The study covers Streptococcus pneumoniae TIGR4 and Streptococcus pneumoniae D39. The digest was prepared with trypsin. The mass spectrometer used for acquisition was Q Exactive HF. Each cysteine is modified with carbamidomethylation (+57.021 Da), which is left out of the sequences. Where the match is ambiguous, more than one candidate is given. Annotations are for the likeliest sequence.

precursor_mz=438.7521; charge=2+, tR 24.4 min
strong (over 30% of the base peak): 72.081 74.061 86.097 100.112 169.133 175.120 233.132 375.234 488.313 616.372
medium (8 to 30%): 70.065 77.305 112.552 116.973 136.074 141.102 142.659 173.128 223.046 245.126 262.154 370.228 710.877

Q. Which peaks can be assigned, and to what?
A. 175.120 [y1] | 262.154 [y2] | 375.234 [y3] | 488.313 [y4] | 616.372 [y5] | 245.126 [y2-NH3] | 233.132 [a2] | 86.097 [imm. L/I]

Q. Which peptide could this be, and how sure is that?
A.
* M(+15.99)IQILSR - 99%

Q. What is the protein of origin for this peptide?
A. ATP-dependent Clp protease, ATP-binding subunit (SPD_2022, A0A0H2ZP24, Streptococcus pneumoniae), residues 218 to 224.

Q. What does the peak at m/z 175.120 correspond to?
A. The ion at m/z 175.120 is y1, corresponding to the last residue (R), charge 1+.

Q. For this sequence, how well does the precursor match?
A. The m/z calculates to 438.7522, so the error is -0.3 ppm.

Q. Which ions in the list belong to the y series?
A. y1, y2, y3, y4 and y5.